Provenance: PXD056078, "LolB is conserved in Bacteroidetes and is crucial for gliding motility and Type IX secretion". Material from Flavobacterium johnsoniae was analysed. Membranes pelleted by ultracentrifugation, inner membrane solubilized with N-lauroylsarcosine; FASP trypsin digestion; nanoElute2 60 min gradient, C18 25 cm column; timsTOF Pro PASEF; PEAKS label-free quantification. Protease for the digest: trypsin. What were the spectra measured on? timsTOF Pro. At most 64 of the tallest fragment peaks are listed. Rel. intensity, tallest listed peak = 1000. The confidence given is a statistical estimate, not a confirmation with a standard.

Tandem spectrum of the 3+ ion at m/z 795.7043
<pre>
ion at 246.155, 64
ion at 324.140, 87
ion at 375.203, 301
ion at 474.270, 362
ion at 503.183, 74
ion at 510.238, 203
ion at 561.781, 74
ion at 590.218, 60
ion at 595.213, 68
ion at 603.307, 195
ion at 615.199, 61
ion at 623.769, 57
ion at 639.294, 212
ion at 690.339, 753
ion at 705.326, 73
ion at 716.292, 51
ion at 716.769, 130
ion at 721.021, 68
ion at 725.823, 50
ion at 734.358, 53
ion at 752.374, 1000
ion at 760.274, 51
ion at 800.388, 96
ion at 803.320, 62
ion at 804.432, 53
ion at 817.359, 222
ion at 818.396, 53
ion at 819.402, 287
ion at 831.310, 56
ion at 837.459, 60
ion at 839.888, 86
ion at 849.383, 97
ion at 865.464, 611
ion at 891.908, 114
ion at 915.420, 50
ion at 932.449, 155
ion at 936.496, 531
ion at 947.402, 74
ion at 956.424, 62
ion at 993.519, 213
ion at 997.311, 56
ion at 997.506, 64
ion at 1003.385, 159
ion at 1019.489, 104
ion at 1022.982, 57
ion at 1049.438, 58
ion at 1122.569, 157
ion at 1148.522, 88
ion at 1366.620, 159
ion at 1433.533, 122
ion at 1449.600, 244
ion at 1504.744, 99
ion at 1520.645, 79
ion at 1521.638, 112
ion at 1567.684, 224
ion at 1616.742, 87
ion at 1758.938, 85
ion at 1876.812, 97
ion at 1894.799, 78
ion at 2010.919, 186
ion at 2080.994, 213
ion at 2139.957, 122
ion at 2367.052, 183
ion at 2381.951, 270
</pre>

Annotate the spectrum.
246.16 is y2+, 375.20 is y3+, 474.27 is y4+, 603.31 is y5+, 690.34 is y6+, 818.40 is y7+, 932.45 is y8+, 1019.49 is y9+, 510.24 is y9++, 1148.52 is y10+, 1449.60 is y13+, 1520.65 is y14+, 817.36 is y15++, 324.14 is b2+, 639.29 is b5+, 752.37 is b6+, 865.46 is b7+, 936.50 is b8+, 993.52 is b9+, 1122.57 is b10+, 561.78 is b10++, 1366.62 is b12+, 1567.68 is b14+, 891.91 is b16++, 956.42 is b17++, 2010.92 is b18+, 2139.96 is b19+, 800.39 is y7-H2O+, 915.42 is y8-NH3+, 623.77 is y11-NH3++, 716.29 is y13-H2O++, 1022.98 is y19-NH3++, 734.36 is b6-H2O+, 1894.80 is b17-NH3+, 947.40 is b17-H2O++, 837.46 is a7+, 1521.64 is y14+ 13C

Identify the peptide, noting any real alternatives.
  HWSDLLLAGEDESNQSEVEAR	99%

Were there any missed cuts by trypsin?
It has none.

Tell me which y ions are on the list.
y2, y3, y4, y5, y6, y7, y8, y9, y10, y13, y14 and y15.